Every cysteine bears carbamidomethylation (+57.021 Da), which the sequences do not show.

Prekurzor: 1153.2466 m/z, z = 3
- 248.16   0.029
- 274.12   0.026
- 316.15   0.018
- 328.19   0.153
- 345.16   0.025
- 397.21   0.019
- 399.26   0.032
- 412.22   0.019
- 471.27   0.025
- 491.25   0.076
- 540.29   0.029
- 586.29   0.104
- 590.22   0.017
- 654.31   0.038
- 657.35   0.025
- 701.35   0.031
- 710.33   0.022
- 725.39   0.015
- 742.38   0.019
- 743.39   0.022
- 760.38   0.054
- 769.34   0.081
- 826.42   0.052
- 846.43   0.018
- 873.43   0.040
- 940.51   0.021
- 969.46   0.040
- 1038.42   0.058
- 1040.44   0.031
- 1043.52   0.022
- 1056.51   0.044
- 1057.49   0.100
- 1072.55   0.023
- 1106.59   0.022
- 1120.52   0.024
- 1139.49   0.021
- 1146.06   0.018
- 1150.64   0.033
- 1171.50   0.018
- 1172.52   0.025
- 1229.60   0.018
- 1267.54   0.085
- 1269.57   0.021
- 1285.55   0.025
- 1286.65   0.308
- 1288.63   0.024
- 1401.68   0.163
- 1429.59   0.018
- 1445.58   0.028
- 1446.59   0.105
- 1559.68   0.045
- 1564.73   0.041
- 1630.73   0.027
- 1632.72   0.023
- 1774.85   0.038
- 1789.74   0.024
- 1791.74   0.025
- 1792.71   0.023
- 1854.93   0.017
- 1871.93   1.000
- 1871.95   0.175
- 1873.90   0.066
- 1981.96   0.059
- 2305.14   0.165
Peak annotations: y_4 at 540.29 | y_6 at 760.38 | y_12 at 1286.65 | y_13 at 1401.68 | y_13^2+ at 701.35 | y_14 at 1564.73 | y_16 at 1774.85 | y_17 at 1871.93 | b_3 at 328.19 | b_7 at 743.39 | b_10 at 1072.55 | y_6-H2O at 742.38 | y_17-NH3 at 1854.93 | y_18-H2O at 1981.96 | b_7-H2O at 725.39 | b_8-H2O at 826.42 | b_9-NH3 at 940.51 | int(SW) at 274.12 | int(DVT) at 316.15 | int(PPLYN[Deamidated]) at 586.29
Best match: IVDVTNTTIDISWQPPLYN[Deamidated]GGGEILGYHVER (prob. 0.90)
Mods: deamidation on N19 | Formula: C156H237N39O50 | Calculated mass: 3456.7202 Da | Mass error: -0.6 ppm | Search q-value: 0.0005 | Protein: Titin isoform X1 (ttn.1, A0AC58GHJ4) | Taxon: Danio rerio | Order not shown by the fragments: I1-D3, V4-T7, T8-D10, I11-Q14, P16-L17, G20-L25, G26-Y27, H28-R31

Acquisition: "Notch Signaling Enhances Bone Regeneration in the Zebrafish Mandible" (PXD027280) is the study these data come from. The specimen is from Danio rerio. Conditions of this sample: material: regenerating mandible tissue. Cleavage enzyme: trypsin. The mass spectrometer used for acquisition was Q Exactive HF. Charge deconvolution was applied to those fragments whose charge was readable.